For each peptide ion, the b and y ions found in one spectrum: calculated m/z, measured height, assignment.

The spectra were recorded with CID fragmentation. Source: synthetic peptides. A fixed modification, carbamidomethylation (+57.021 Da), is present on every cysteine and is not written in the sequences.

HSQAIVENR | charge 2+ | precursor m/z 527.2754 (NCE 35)
175.119 14 y1
225.098 36 b2
289.162 43 y2
315.682 7 y5^2
353.157 11 b3
415.230 32 y7^2
418.204 21 y3
424.194 14 b4
440.220 11 b8^2
458.746 7 y8^2
517.273 100 y4
537.278 11 b5
630.357 29 y5
636.346 11 b6
701.394 36 y6
765.389 32 b7
829.453 75 y7
879.432 11 b8
916.485 57 y8

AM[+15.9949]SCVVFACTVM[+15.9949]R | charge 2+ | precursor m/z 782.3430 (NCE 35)
306.112 3 b3
322.154 5 y2
421.223 4 y3
466.142 4 b4
500.241 4 y8^2
522.270 21 y4
549.775 1 y9^2
565.211 18 b5
629.791 2 y10^2
664.279 38 b6
673.307 14 y11^2
682.301 41 y5
746.824 13 y12^2
753.338 67 y6
811.348 16 b7
882.385 20 b8
900.407 100 y7
999.475 57 y8
1042.416 10 b9
1098.543 14 y9
1143.463 3 b10
1242.532 4 b11
1258.574 4 y10
1345.606 18 y11
1389.567 8 b12

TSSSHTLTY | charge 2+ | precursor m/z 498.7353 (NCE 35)
182.081 63 y1
189.087 11 b2
283.129 51 y2
357.674 1 b7^2
363.151 1 b4
396.213 17 y3
404.695 7 y7^2
408.198 21 b8^2
448.211 4 y8^2
601.258 4 b6
634.320 3 y5
714.342 52 b7
721.352 4 y6
808.384 32 y7
815.389 100 b8
895.416 2 y8